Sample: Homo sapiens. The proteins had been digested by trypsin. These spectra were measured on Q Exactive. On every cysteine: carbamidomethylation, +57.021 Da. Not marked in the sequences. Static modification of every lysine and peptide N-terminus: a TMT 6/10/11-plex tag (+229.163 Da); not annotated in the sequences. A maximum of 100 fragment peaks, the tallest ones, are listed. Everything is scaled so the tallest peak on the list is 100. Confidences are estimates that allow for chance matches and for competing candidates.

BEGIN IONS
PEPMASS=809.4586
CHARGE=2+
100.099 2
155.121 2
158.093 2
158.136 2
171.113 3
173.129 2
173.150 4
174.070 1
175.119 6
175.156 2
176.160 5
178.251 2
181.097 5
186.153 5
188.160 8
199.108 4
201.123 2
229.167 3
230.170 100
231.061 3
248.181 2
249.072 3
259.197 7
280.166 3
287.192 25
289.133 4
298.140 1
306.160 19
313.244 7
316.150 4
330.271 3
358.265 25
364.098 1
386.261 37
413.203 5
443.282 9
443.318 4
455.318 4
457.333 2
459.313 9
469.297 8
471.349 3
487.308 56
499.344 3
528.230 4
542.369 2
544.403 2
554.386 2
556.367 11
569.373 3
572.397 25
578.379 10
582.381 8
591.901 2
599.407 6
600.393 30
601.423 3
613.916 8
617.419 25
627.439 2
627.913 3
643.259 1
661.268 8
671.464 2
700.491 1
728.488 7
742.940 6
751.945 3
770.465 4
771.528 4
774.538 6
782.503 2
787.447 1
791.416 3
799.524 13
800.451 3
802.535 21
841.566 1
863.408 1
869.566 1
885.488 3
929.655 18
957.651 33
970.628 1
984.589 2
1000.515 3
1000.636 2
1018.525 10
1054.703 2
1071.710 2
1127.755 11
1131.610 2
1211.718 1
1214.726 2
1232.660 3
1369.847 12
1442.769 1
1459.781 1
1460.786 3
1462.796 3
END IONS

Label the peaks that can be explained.
249.072 -> y2+, 364.098 -> y3+, 661.268 -> y6+, 1018.525 -> y7+, 1131.610 -> y8+, 1232.660 -> y9+, 287.192 -> b1+, 386.261 -> b2+, 487.308 -> b3+, 600.393 -> b4+, 957.651 -> b5+, 1054.703 -> b6+, 578.379 -> b7++, 627.913 -> b8++, 1369.847 -> b9+, 742.940 -> b10++, 231.061 -> y2-H2O+, 643.259 -> y6-H2O+, 1000.515 -> y7-H2O+, 469.297 -> b3-H2O+, 582.381 -> b4-H2O+, 569.373 -> b7-H2O++, 259.197 -> a1+, 358.265 -> a2+, 459.313 -> a3+, 572.397 -> a4+, 929.655 -> a5+, 800.451 -> precursor-H2O++, 171.113 -> internal-PT-CO, 173.129 -> internal-VT-CO, 181.097 -> internal-PT-H2O, 199.108 -> internal-PT, 201.123 -> internal-VT, 298.140 -> internal-TVD-H2O, 316.150 -> internal-TVD, 413.203 -> internal-PTVD, 455.318 -> internal-KP, 471.349 -> internal-IK, 528.230 -> internal-PTVDD, 556.367 -> internal-KPT, 671.464 -> internal-VTIK, 230.170 -> cleaved tag

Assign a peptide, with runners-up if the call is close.
- GVTIKPTVDDD: 99%

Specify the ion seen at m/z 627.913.
The peak at m/z 627.913 comes from b8++, that is, the first 8 residues (GVTIKPTV), charge 2+.

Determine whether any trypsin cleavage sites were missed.
Missed sites: 0.